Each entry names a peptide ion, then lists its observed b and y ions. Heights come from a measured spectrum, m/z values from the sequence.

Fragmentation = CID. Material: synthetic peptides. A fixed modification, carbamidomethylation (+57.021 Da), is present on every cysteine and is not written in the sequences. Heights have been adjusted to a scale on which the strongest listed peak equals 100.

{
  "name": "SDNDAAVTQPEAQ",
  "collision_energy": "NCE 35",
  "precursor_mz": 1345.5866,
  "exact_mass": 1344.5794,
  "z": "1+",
  "m_z": [432.1361, 444.2089, 572.2675, 574.2103, 673.2787, 774.3264, 902.3850, 999.4378, 1128.4803, 1199.5175],
  "RelativeIntensity": [1, 18, 46, 2, 4, 19, 100, 5, 36, 99],
  "ion": ["b4", "y4", "y5", "b6", "b7", "b8", "b9", "b10", "b11", "b12"]
}

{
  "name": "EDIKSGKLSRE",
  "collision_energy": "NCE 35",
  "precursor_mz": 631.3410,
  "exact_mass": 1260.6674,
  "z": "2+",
  "m_z": [304.1616, 316.6899, 358.1609, 391.1936, 436.2478, 452.7642, 486.2558, 504.2776, 509.3062, 557.8144, 566.8196, 573.2878, 689.3940, 758.4043, 776.4261, 871.4883, 904.5211],
  "RelativeIntensity": [2, 1, 3, 3, 2, 10, 4, 9, 100, 17, 17, 3, 19, 7, 51, 2, 7],
  "ion": ["y2", "y5(2+)", "b3", "y3", "b8(2+)", "y8(2+)", "b4", "y4", "y9(2+)", "b10(2+)", "y10(2+)", "b5", "y6", "b7", "y7", "b8", "y8"]
}

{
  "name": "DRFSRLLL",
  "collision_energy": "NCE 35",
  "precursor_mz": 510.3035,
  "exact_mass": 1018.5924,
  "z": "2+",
  "m_z": [272.1353, 331.6721, 388.2141, 444.7561, 452.7900, 601.4032, 748.4716],
  "RelativeIntensity": [2, 4, 2, 9, 100, 2, 7],
  "ion": ["b2", "b5(2+)", "b6(2+)", "b7(2+)", "y7(2+)", "y5", "y6"]
}

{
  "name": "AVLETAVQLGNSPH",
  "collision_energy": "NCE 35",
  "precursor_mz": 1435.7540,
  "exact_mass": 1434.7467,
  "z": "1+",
  "m_z": [413.2395, 454.2045, 511.2259, 514.2871, 585.3243, 624.3100, 684.3926, 752.3686, 812.4512, 851.4370, 922.4741, 925.5353, 982.5568, 1023.5218, 1096.5997, 1152.5643, 1183.6317, 1265.6484, 1280.6844],
  "RelativeIntensity": [1, 6, 23, 6, 18, 58, 34, 25, 24, 21, 20, 64, 28, 25, 11, 15, 100, 27, 4],
  "ion": ["b4", "y4", "y5", "b5", "b6", "y6", "b7", "y7", "b8", "y8", "y9", "b9", "b10", "y10", "b11", "y11", "b12", "y12", "b13"]
}

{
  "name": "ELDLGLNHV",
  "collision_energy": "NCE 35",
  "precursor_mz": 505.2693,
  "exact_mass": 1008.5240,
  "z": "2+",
  "m_z": [243.1339, 255.1452, 270.1505, 326.6925, 358.1609, 369.1881, 384.2060, 440.7480, 446.7298, 471.2449, 482.2722, 539.2936, 641.3505, 652.3777, 767.4046, 892.4523],
  "RelativeIntensity": [6, 4, 1, 5, 3, 60, 9, 2, 43, 5, 58, 100, 4, 14, 17, 6],
  "ion": ["b2", "y2", "y5(2+)", "y6(2+)", "b3", "y3", "y7(2+)", "y8(2+)", "b8(2+)", "b4", "y4", "y5", "b6", "y6", "y7", "b8"]
}

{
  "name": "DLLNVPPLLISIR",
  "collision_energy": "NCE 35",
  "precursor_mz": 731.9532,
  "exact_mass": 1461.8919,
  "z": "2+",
  "m_z": [229.1183, 288.2030, 342.2024, 375.2350, 454.8000, 456.2453, 488.3191, 504.3342, 555.3137, 601.4032, 617.8977, 652.3665, 674.4398, 714.4872, 811.5400, 862.5033, 908.5928, 975.5873, 1007.6612, 1088.6714, 1121.7041, 1288.7875],
  "RelativeIntensity": [1, 1, 2, 3, 4, 9, 3, 1, 38, 7, 8, 4, 5, 11, 2, 2, 100, 2, 4, 3, 3, 1],
  "ion": ["b2", "y2", "b3", "y3", "y8(2+)", "b4", "y4", "y9(2+)", "b5", "y5", "y11(2+)", "b6", "y12(2+)", "y6", "y7", "b8", "y8", "b9", "y9", "b10", "y10", "b12"]
}

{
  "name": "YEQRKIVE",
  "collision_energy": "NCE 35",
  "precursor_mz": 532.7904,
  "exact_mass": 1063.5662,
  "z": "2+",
  "m_z": [247.1288, 293.1132, 353.1876, 360.2129, 386.7374, 409.7296, 421.1718, 451.2587, 459.2638, 488.3079, 577.2729, 644.4090, 705.3679, 772.4676, 818.4519, 901.5101, 917.5203],
  "RelativeIntensity": [17, 10, 1, 4, 44, 15, 3, 15, 100, 4, 4, 7, 13, 16, 32, 3, 6],
  "ion": ["y2", "b2", "b5(2+)", "y3", "y6(2+)", "b6(2+)", "b3", "y7(2+)", "b7(2+)", "y4", "b4", "y5", "b5", "y6", "b6", "y7", "b7"]
}

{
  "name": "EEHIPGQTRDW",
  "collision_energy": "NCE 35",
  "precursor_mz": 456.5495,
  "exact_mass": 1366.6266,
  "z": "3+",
  "m_z": [205.0972, 289.1401, 320.1241, 332.1585, 353.1694, 396.1514, 430.2065, 446.7116, 476.2252, 486.7485, 509.2354, 524.7621, 555.2780, 577.2729, 582.2756, 619.7993, 663.3097, 705.3315, 762.3529, 791.3682],
  "RelativeIntensity": [5, 9, 4, 43, 12, 23, 31, 2, 14, 2, 8, 3, 1, 100, 10, 2, 6, 11, 2, 1],
  "ion": ["y1", "y4(2+)", "y2", "b6(2+)", "y5(2+)", "b3", "y7(2+)", "b8(2+)", "y3", "y8(2+)", "b4", "b9(2+)", "y9(2+)", "y4", "b10(2+)", "y10(2+)", "b6", "y5", "y6", "b7"]
}

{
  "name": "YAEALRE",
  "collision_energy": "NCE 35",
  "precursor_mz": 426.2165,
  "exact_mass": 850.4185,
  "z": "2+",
  "m_z": [148.0604, 235.1077, 304.1616, 309.1663, 352.6899, 364.1503, 417.2456, 435.1874, 488.2827, 548.2715, 617.3253, 688.3624, 704.3726],
  "RelativeIntensity": [3, 49, 10, 2, 7, 14, 50, 4, 32, 3, 100, 11, 8],
  "ion": ["y1", "b2", "y2", "y5(2+)", "b6(2+)", "b3", "y3", "b4", "y4", "b5", "y5", "y6", "b6"]
}

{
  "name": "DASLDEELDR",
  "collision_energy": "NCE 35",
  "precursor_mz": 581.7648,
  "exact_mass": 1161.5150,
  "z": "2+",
  "m_z": [175.1190, 187.0713, 274.1034, 290.1459, 387.1874, 388.6747, 403.2299, 445.2167, 488.7327, 502.2144, 524.2513, 532.2725, 631.2570, 661.3151, 760.2996, 776.3421, 873.3836, 889.4261, 976.4582, 988.4106],
  "RelativeIntensity": [4, 8, 14, 14, 10, 3, 14, 5, 36, 28, 4, 24, 7, 30, 7, 100, 11, 32, 45, 6],
  "ion": ["y1", "b2", "b3", "y2", "b4", "y6(2+)", "y3", "y7(2+)", "y8(2+)", "b5", "y9(2+)", "y4", "b6", "y5", "b7", "y6", "b8", "y7", "y8", "b9"]
}

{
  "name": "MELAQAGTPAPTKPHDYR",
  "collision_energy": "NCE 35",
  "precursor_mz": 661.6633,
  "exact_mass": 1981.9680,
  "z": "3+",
  "m_z": [261.0904, 338.1823, 374.1744, 445.2115, 507.2618, 542.7803, 573.2701, 591.3067, 641.8306, 644.3073, 648.8345, 670.3413, 687.3209, 697.3608, 701.3287, 705.8599, 769.8892, 802.3763, 805.4077, 815.4158, 823.4037, 861.9497, 926.4710, 970.4662, 1013.5163, 1181.6062],
  "RelativeIntensity": [15, 33, 14, 8, 15, 1, 8, 28, 11, 19, 1, 26, 8, 7, 2, 69, 60, 4, 83, 2, 50, 100, 19, 2, 5, 2],
  "ion": ["b2", "y2", "b3", "b4", "y8(2+)", "y9(2+)", "b5", "y10(2+)", "y11(2+)", "b6", "b13(2+)", "y12(2+)", "y5", "b14(2+)", "b7", "y13(2+)", "y14(2+)", "b8", "y15(2+)", "y6", "b16(2+)", "y16(2+)", "y17(2+)", "b10", "y8", "y10"]
}

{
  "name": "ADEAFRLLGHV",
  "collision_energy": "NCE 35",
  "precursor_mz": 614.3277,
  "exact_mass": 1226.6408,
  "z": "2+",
  "m_z": [187.0713, 255.1452, 269.6710, 312.1666, 316.1139, 345.6639, 387.1510, 421.2558, 425.2507, 456.7743, 458.7480, 521.2957, 534.2195, 538.3348, 555.7881, 578.8091, 690.3206, 694.4359, 803.4046, 841.5043, 912.5414, 916.4887, 973.5101, 1041.5840, 1110.5691],
  "RelativeIntensity": [2, 6, 3, 13, 5, 2, 7, 2, 5, 10, 1, 35, 3, 11, 100, 7, 5, 6, 6, 7, 10, 37, 16, 1, 2],
  "ion": ["b2", "y2", "y5(2+)", "y3", "b3", "b6(2+)", "b4", "y7(2+)", "y4", "y8(2+)", "b8(2+)", "y9(2+)", "b5", "y5", "b10(2+)", "y10(2+)", "b6", "y6", "b7", "y7", "y8", "b8", "b9", "y9", "b10"]
}

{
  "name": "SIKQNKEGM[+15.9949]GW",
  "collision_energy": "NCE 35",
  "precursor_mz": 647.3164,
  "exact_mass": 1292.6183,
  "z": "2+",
  "m_z": [205.0972, 262.1186, 329.2183, 409.1540, 443.2431, 457.2769, 466.1755, 516.7607, 545.2715, 595.2181, 699.4148, 723.3130, 828.4574, 837.3560, 885.4789, 965.4146, 1032.5143],
  "RelativeIntensity": [14, 57, 29, 14, 29, 100, 43, 29, 43, 14, 43, 14, 86, 43, 43, 43, 29],
  "ion": ["y1", "y2", "b3", "y3", "b8(2+)", "b4", "y4", "b9(2+)", "b10(2+)", "y5", "b6", "y6", "b7", "y7", "b8", "y8", "b9"]
}